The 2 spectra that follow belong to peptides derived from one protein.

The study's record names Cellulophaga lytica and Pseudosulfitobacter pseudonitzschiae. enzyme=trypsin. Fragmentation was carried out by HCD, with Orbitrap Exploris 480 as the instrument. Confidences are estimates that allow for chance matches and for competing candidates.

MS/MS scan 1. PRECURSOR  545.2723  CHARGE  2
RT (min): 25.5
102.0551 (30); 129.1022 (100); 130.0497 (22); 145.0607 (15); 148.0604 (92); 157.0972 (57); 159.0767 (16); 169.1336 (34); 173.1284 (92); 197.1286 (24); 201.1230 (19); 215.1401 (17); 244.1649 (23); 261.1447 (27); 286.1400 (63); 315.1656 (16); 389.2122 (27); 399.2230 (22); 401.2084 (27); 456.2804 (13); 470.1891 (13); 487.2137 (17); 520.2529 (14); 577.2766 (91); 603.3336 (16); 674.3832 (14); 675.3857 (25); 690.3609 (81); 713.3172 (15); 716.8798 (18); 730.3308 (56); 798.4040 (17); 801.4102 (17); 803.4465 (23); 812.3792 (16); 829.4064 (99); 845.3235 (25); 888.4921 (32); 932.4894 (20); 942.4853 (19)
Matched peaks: imm(E) (102.0551), y1-H2O (130.0497), b2 (145.0607), y1 (148.0604), y2 (261.1447), int(LKDV) (456.2804), b5-NH3 (470.1891), b5 (487.2137), y5 (603.3336), b7-NH3 (713.3172), b7 (730.3308), a8 (801.4102), b8-NH3 (812.3792), b8 (829.4064), b9 (942.4853)
Leading candidate: SGDNLKDVLE
Probability: 90%

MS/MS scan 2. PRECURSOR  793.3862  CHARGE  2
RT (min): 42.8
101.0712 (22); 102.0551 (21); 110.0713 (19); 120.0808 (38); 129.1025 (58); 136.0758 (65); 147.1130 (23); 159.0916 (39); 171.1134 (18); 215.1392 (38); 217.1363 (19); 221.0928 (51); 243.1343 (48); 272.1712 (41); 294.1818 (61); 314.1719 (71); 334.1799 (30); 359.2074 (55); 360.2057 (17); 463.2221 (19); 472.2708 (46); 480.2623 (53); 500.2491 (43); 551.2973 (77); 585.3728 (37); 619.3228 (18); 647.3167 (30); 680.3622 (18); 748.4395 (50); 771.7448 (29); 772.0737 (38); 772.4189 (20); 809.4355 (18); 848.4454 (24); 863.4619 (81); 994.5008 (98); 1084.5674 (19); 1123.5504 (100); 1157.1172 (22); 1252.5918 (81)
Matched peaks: imm(E) (102.0551), imm(Y) (136.0758), int(GL) (171.1134), int(LE-CO) (215.1392), b2 (221.0928), int(LE) (243.1343), y2 (272.1712), b3 (334.1799), y3 (359.2074), b4 (463.2221), y5 (585.3728), y6 (748.4395), y7 (863.4619), y8 (994.5008), y9 (1123.5504), y10 (1252.5918)
Leading candidate: YGLEEMDYLLSPR
Probability: 99%

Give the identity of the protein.
Peptidase M1 membrane alanine aminopeptidase (Celly_1556, F0R9P8, Cellulophaga lytica).

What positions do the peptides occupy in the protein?
YGLEEMDYLLSPR (756-768), SGDNLKDVLE (1193-1202).

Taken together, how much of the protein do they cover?
23/1202 residues (2%).